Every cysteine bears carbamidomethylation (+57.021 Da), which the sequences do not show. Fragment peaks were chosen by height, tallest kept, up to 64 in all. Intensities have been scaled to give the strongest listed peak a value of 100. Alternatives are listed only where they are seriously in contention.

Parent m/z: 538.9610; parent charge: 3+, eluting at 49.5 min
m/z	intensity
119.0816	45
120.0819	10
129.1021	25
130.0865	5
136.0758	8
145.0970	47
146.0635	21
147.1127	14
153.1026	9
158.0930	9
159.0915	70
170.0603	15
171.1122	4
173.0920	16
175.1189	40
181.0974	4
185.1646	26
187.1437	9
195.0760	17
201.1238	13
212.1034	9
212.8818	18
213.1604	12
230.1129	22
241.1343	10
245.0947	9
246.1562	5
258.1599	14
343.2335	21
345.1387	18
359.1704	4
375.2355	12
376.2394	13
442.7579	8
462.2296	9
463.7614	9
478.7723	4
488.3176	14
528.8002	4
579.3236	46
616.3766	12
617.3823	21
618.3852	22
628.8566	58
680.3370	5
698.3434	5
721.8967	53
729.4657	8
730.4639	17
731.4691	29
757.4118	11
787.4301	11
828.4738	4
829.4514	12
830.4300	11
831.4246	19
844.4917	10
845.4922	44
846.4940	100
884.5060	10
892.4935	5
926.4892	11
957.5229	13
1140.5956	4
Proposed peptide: TAWVTLRENNAIAR
Match confidence: almost certain
Could also be: -
Modified residues: none; Elemental formula: C70H115N23O21; Monoisotopic mass: 1613.8638 Da; Protein: Choice-of-anchor I domain-containing protein (DPMN_115196, A0A9D4KM07); Position in protein: 256-269; Species: Dreissena polymorpha; Measured neutral mass: 1613.861 Da
Matched peaks: {"y1+ +R": 175.1189, "y2+ +A": 246.1562, "y9++": 528.8002, "y10++ +T": 579.3236, "y11++ +V": 628.8566, "y12++ +W": 721.8967, "y13++ +A": 757.4118, "b2+ +TA": 173.0920, "b3+ +W": 359.1704, "b7+": 828.4738, "b8+ +E": 957.5229, "y1-NH3+": 158.0930, "a2+": 145.0970, "imm(W)": 159.0915}

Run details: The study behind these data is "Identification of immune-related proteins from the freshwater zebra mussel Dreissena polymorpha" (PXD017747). This one is from Dreissena polymorpha. The sample was digested using trypsin. Mass spectrometer: Q Exactive HF.